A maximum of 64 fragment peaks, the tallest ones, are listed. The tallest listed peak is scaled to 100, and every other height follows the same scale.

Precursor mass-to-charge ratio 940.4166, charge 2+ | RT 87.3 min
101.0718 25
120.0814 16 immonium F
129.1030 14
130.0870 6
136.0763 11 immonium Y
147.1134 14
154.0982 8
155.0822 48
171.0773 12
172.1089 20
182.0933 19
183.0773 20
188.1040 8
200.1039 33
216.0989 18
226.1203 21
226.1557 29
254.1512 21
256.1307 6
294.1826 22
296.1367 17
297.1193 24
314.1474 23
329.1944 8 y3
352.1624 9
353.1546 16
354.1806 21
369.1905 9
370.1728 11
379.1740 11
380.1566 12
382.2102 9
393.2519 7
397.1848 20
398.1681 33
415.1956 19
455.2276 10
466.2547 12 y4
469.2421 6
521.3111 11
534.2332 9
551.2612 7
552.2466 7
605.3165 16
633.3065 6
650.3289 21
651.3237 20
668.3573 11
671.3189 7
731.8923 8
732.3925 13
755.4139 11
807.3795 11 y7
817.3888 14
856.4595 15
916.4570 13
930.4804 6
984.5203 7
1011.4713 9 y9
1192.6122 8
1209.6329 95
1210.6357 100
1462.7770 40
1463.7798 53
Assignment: YENFDSLGFPEDHPGR (prob. 0.90)
Modified residues: none
Formula: C84H114N22O28
Calculated monoisotopic mass: 1878.8173 Da
Precursor mass error: +0.7 ppm
Explained intensity: 6%
Backbone bonds with an ion: 4 of 15
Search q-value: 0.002
Protein: Phenylalanine--tRNA ligase, mitochondrial (MSF1, Q5AD28)
Organism: Candida albicans
Neutral mass: 1878.819 Da
Apparently also in the isolation window: QANTPGVPQQTSFQVFK, 2+, precursor 938.99. Ions: 147.1134 (y1), 200.1039 (b2), 294.1826 (y2), 314.1474 (b3), 393.2519 (y3), 415.1956 (b4), 521.3111 (y4), 755.4139 (y6), 856.4595 (y7), 984.5203 (y8), 1209.6329 (y10), 1462.7770 (y13)

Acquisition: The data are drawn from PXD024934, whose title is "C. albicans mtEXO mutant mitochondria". The origin of the sample is Candida albicans. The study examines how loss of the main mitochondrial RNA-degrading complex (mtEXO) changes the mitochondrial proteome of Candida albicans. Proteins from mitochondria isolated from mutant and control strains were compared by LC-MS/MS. Isolated mitochondria; filter-aided sample preparation with trypsin digestion on 30 kDa spin filters; LC-MS/MS on an LTQ Orbitrap Elite. Sample details: material: isolated mitochondria; extract: FASP trypsin digest. For digestion, trypsin was used. Recorded with HCD fragmentation (instrument: LTQ Orbitrap Elite).